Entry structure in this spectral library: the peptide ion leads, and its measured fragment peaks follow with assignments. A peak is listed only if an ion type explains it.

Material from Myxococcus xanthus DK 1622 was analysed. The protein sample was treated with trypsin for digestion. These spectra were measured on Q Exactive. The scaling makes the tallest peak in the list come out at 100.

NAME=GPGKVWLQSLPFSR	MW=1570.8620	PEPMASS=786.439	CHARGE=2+
120.081 42 (immonium F)
127.087 12 (a2)
155.081 15 (b2)
159.092 100 (immonium W)
175.119 11 (y1)
283.176 19 (int. PGK)
322.188 16 (b4-H2O)
340.198 23 (b4)
421.254 15 (b5-H2O)
439.265 26 (b5)
506.273 26 (y4)
706.388 13 (y6)
834.445 24 (y7)
947.535 22 (y8)
1133.610 59 (y9)
1232.688 31 (y10)
$$$$
Certainty: confident

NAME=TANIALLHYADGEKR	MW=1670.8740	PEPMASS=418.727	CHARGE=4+
136.076 26 (immonium Y)
145.097 100 (a2)
173.092 35 (b2)
175.119 59 (y1)
303.214 29 (y2)
435.272 11 (int. ALLH)
488.236 35 (y8²⁺)
489.280 25 (y4)
604.305 25 (y5)
636.838 26 (y11²⁺)
675.341 40 (y6)
838.405 40 (y7)
975.465 14 (y8)
$$$$
Certainty: confident

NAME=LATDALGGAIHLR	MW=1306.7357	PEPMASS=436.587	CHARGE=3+
110.072 31 (immonium H)
157.134 89 (a2)
158.093 8 (y1-NH3)
173.092 9 (int. AT)
175.119 45 (y1)
185.128 46 (b2)
187.071 10 (int. DA)
189.087 9 (int. TD-CO)
217.082 40 (int. TD)
270.108 10 (int. ATD-H2O)
288.119 49 (int. ATD)
288.202 19 (y2)
322.187 13 (int. AIH)
359.157 10 (int. ATDA)
362.216 19 (y7²⁺)
418.758 12 (y8²⁺)
425.263 27 (y3)
538.346 13 (y4)
609.384 7 (y5)
666.404 20 (y6)
723.425 100 (y7)
836.513 19 (y8)
907.549 9 (y9)
$$$$
Certainty: confident

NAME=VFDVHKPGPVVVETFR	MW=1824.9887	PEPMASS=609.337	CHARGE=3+
175.119 7 (y1)
219.149 54 (a2)
237.135 14 (int. VH)
247.144 13 (b2)
263.103 8 (int. FD)
266.161 37 (int. HK)
351.203 4 (int. PGPV)
352.162 23 (int. DVH)
362.171 23 (b3)
365.229 7 (int. VHK)
423.235 11 (y3)
480.255 13 (b9-H2O²⁺)
499.230 6 (int. FDVH)
527.292 3 (y14³⁺)
538.800 5 (b10²⁺)
550.809 4 (y10²⁺)
552.278 18 (y4)
576.314 9 (y15³⁺)
614.856 15 (y11²⁺)
651.346 30 (y5)
683.387 7 (y12²⁺)
750.414 26 (y6)
790.432 11 (y14²⁺)
849.483 6 (y7)
863.964 4 (y15²⁺)
946.541 4 (y8)
1003.558 8 (y9)
1100.609 100 (y10)
1228.705 6 (y11)
$$$$
Certainty: confident

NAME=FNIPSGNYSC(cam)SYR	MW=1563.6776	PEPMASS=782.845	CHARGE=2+
120.081 34 (immonium F)
136.076 2 (immonium Y)
157.097 4 (int. PS-CO)
175.119 8 (y1)
185.092 5 (int. PS)
234.123 7 (a2)
245.093 11 (b2-NH3)
262.119 100 (b2)
356.155 2 (int. PSGN)
375.202 2 (b3)
585.245 2 (y4)
587.235 2 (y10-NH3²⁺)
595.749 23 (y10²⁺)
672.277 9 (y5)
835.338 4 (y6)
949.376 4 (y7)
1006.414 8 (y8)
1093.439 15 (y9)
1172.474 4 (y10-H2O)
1190.490 91 (y10)
1303.557 2 (y11)
$$$$
Certainty: confident